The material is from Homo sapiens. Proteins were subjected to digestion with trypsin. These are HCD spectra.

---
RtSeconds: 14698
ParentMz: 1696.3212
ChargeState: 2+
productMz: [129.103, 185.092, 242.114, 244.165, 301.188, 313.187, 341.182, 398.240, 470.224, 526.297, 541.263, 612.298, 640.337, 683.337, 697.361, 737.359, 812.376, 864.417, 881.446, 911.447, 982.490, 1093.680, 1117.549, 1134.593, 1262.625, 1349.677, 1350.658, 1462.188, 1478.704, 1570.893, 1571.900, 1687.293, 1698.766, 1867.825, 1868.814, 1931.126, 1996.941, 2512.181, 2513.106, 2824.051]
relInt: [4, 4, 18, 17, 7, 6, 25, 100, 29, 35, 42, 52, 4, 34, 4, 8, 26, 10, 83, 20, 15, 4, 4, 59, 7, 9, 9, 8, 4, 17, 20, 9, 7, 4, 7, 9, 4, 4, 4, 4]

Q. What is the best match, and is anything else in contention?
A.
- [+42.0106]-AAGVEAAAEVAATEIKMEEESGAPGVPSGNGAPGPK, probability 99%

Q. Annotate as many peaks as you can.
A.
| m/z | ion |
|---|---|
| 129.10 | y1-H2O |
| 185.09 | b2 |
| 242.11 | b3 |
| 244.17 | y2 |
| 301.19 | y3 |
| 313.19 | a4 |
| 341.18 | b4 |
| 398.24 | y4 |
| 470.22 | b5 |
| 526.30 | y6 |
| 541.26 | b6 |
| 612.30 | b7 |
| 640.34 | y7 |
| 683.34 | b8 |
| 697.36 | y8 |
| 812.38 | b9 |
| 864.42 | y10-NH3 |
| 881.45 | y10 |
| 911.45 | b10 |
| 982.49 | b11 |
| 1117.55 | y13-NH3 |
| 1134.59 | y13 |
| 1349.68 | y16 |
| 1462.19 | b31++ |
| 1478.70 | y17 |
| 1687.29 | p-H2O++ |
| 1867.83 | y20 |
| 1868.81 | y20 iso1 |